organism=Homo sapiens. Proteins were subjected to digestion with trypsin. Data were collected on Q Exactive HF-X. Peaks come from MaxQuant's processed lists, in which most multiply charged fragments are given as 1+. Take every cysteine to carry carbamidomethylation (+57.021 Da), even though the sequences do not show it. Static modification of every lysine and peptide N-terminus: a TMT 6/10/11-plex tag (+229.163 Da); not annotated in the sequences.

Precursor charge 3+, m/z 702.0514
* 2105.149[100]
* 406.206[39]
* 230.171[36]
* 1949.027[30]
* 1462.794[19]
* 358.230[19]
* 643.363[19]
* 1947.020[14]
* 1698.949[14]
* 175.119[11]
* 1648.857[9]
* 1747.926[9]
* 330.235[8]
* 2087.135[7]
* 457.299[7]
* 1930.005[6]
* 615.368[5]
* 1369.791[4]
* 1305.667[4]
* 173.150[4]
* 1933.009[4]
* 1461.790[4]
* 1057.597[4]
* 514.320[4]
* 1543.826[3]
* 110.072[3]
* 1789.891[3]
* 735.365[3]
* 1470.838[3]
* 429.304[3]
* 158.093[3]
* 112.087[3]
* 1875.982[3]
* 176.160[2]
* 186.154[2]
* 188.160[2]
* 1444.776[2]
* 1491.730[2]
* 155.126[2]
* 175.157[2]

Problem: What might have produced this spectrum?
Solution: QVGEPSGQKTLDGSSR (very strong, 99%)

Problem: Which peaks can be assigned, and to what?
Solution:
imm R-NH3: 112.087
y1-NH3+: 158.093
y1+: 175.119
whole tag: 230.171
a1+: 330.235
b1+: 358.230
y4+: 406.206
a2+: 429.304
b2+: 457.299
b3+: 514.320
a4+: 615.368
b4+: 643.363
y7+: 735.365
b9+: 1369.791
y12-NH3+: 1444.776
y12+: 1461.790
b10+: 1470.838
b12+: 1698.949

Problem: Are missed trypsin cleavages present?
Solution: 1 missed: after K9.